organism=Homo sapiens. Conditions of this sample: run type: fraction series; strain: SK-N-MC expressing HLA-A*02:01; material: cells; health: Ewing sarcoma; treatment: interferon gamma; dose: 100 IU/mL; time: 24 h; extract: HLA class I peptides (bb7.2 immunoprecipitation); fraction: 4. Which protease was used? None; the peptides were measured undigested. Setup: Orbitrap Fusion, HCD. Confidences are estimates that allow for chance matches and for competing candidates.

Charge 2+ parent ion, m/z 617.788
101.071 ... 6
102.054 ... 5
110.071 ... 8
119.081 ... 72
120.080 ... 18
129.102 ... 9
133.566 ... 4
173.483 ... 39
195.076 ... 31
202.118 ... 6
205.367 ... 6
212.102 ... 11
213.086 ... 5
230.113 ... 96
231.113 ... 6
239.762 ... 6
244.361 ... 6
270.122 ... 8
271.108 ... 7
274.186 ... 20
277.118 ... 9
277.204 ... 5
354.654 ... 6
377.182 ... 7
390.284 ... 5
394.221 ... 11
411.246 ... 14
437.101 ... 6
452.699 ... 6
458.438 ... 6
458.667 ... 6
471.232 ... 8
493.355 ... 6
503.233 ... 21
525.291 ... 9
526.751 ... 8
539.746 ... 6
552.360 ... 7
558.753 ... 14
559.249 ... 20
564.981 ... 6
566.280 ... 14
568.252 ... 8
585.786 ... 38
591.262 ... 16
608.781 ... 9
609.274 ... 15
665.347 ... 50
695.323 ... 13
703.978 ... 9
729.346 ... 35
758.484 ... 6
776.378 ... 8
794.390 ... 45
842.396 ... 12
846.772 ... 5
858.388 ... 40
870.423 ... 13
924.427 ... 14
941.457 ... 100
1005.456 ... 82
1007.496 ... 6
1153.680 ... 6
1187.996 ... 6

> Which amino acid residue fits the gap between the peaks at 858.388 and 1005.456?
Difference 147.068, in line with phenylalanine (F) (residue mass 147.068).

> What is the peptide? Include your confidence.
TQFEGM[Oxidation]NHRV
Confidence in the match: confident, 99%

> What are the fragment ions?
274.186 is y_2 +RV, 411.246 is y_3 +H, 525.291 is y_4 +N, 729.346 is y_6 +GM[Oxidation], 858.388 is y_7 +E, 1005.456 is y_8 +F, 503.233 is y_8^2, 230.113 is b_2 +TQ, 377.182 is b_3 +F, 559.249 is b_9^2, 394.221 is y_3-17, 665.347 is y_6-64, 794.390 is y_7-64, 941.457 is y_8-64, 471.232 is y_8-64^2, 558.753 is y_9-17^2, 212.102 is b_2-18, 213.086 is b_2-17, 202.118 is a_2, 585.786 is prec-64^2, 608.781 is prec-18^2, 609.274 is prec-17^2, 277.118 is internal-FE, 101.071 is immonium Q, 102.054 is immonium E, 110.071 is immonium H, 120.080 is immonium F

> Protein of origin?
Nesprin-2 (SYNE2, Q8WXH0), residues 1306 to 1315.

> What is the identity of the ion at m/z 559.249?
m/z 559.249 is b_9^2: the first 9 residues (TQFEGMNHR), charge 2+.

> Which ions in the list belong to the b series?
b2, b3 and b9.

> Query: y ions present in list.
y2, y3, y4, y6, y7 and y8.